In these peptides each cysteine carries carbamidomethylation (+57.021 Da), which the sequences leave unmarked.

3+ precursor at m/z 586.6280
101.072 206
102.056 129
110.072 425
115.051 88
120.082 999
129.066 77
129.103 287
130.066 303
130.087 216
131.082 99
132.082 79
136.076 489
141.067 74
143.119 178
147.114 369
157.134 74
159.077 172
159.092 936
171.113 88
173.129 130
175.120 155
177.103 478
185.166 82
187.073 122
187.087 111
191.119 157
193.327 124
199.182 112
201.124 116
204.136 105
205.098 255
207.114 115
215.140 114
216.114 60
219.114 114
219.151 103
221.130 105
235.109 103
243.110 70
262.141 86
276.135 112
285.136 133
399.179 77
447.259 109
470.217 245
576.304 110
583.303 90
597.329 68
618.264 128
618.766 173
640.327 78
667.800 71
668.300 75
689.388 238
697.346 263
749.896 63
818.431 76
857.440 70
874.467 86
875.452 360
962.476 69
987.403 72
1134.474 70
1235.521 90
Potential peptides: {"HFNALGGWGELQ[+0.9840]NSVK": "good"}
Modified residues: deamidation on Q12
Chemical formula: C79H116N22O24
Precursor mass error: +5.1 ppm
Share of listed intensity explained: 53%
Bonds covered: 12 of 15
Protein's organism: Homo sapiens
Precursor neutral mass: 1756.862 Da
Marked peaks: immonium E 102.056; immonium H 110.072; internal GG 115.051; immonium F 120.082; y1-18 129.103; y1-17 130.087; internal LG-28 143.119; y1 147.114; internal GE-28 159.077; immonium W 159.092; internal LG 171.113; internal GE 187.073; b2 285.136; b3 399.179; y4 447.259; b4 470.217; y5 576.304; b5 583.303; b6 640.327; y6 689.388; b7 697.346; y7 818.431; y8-18 857.440; y8 875.452

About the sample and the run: The sample was taken from Homo sapiens. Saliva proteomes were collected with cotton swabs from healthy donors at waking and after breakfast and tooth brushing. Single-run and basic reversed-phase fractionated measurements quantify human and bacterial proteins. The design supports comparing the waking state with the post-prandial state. Experimental condition: material: saliva; clinical group: healthy; fraction: 7. Proteins were proteolysed with trypsin. The peptide ions were fragmented by HCD.